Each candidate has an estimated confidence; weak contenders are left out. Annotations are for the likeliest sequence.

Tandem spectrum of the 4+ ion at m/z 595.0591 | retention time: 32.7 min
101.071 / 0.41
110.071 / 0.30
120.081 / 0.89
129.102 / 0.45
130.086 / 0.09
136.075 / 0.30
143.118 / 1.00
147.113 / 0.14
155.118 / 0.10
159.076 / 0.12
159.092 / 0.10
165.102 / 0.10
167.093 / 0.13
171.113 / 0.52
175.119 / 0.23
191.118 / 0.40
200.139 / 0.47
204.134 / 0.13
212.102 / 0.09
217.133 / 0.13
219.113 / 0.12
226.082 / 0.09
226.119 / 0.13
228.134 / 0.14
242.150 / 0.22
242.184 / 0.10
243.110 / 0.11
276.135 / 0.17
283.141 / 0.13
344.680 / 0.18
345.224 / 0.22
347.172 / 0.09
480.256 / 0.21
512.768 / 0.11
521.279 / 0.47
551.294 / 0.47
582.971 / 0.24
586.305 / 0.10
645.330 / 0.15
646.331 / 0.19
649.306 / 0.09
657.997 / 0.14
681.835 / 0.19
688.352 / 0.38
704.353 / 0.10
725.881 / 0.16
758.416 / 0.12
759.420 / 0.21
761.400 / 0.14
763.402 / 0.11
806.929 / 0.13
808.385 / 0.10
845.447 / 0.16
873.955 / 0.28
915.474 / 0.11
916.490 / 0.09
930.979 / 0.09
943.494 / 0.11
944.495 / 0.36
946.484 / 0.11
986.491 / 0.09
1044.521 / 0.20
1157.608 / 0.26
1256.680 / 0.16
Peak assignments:
m/z 175.12: y1 +R
m/z 480.26: y4 +AAY
m/z 551.29: y5 +A
m/z 688.35: y6 +H
m/z 344.68: y6²⁺
m/z 915.47: y8 +NL
m/z 1044.52: y9 +E
m/z 1157.61: y10 +I
m/z 1256.68: y11 +V
m/z 725.88: y12²⁺ +H(cam)
m/z 761.40: y13²⁺ +A
m/z 873.96: y15²⁺ +PQ
m/z 582.97: y15³⁺
m/z 930.98: y16²⁺ +N
m/z 171.11: b2 +AV
m/z 242.15: b3 +A
m/z 845.45: b15²⁺
m/z 986.49: y17-NH3²⁺
m/z 143.12: a2
m/z 191.12: internal-AF-CO
m/z 200.14: internal-NL-CO
m/z 212.10: internal-NP
m/z 219.11: internal-AF
m/z 226.12: internal-PQ
m/z 228.13: internal-NL
m/z 243.11: internal-QN
m/z 276.14: internal-FQ
m/z 347.17: internal-AFQ
m/z 101.07: Imm-Q
m/z 110.07: Imm-H
m/z 120.08: Imm-F
m/z 136.08: Imm-Y
Best match: AVAFQNPQAH(cam)VIENLHAAAYR (90%)
PTMs: carbamidomethylation on H10
Precursor mass error: -0.6 ppm
Share of listed intensity explained: 64%
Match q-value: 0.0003
Order taken from the database: A1-V2, F4-Q5, P7-Q8, N14-L15, A18-Y20

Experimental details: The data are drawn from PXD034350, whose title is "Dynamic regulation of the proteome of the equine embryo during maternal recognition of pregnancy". The sample analysed here came from Equus caballus. Experimental condition: material: embryo (conceptus). The protease used was trypsin. Which instrument and fragmentation? Q Exactive HF and HCD.